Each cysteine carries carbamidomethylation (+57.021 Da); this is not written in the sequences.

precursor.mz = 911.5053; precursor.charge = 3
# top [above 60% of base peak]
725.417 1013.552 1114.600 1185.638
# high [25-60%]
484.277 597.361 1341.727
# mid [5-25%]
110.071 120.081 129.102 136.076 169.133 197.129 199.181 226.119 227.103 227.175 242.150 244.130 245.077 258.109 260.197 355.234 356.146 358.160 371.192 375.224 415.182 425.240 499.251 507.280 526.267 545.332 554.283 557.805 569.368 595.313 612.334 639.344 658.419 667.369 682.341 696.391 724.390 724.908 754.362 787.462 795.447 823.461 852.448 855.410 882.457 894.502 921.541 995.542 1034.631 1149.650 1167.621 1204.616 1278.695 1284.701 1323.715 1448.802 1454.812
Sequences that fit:
1. LIQELQPVLDELGVATPEELGIDKL: almost certain
PTMs: none | Elemental formula: C123H206N28O41 | Mass error: +1.7 ppm | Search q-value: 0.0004 | Observed mass: 2731.494 Da | Order not shown by the fragments: P7-V8, P17-E18, G21-I22, K24-L25
Fragment matches:
y9+	1013.552
y11+	1185.638
b6+	725.417
y10+	1114.600
y13+	1341.727
b4+	484.277
b5+	597.361
int(PVLDE)	554.283
y9++	507.280
b11+	1278.695
y9-H2O+	995.542
b3+	355.234
y5+	545.332
a2+	199.181
int(PVLD)	425.240
int(IQE)	371.192
b8+	921.541
y3+	375.224
y11-H2O+	1167.621
b13+	1448.802
int(QE)	258.109
int(PVLDEL)	667.369
b2+	227.175
y6+	658.419
int(LDE)	358.160
int(QELQ)	499.251
b9+	1034.631
y2+	260.197
y12+	1284.701
y13-H2O+	1323.715
a5+	569.368
y7+	787.462
int(IQ)	242.150
int(DE)	245.077
int(PEE)	356.146
int(PV-CO)	169.133
int(DK)	244.130
b10+	1149.650
int(PV)	197.129
int(DELG)	415.182
int(PE)	227.103
y10++	557.805
int(QP)	226.119
y14+	1454.812

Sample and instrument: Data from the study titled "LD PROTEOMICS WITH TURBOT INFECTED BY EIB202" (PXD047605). Source species: Scophthalmus maximus. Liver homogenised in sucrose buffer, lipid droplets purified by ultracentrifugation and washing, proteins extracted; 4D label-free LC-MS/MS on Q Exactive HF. Proteolysis was carried out with trypsin. Fragmentation: HCD; instrument: Q Exactive HF.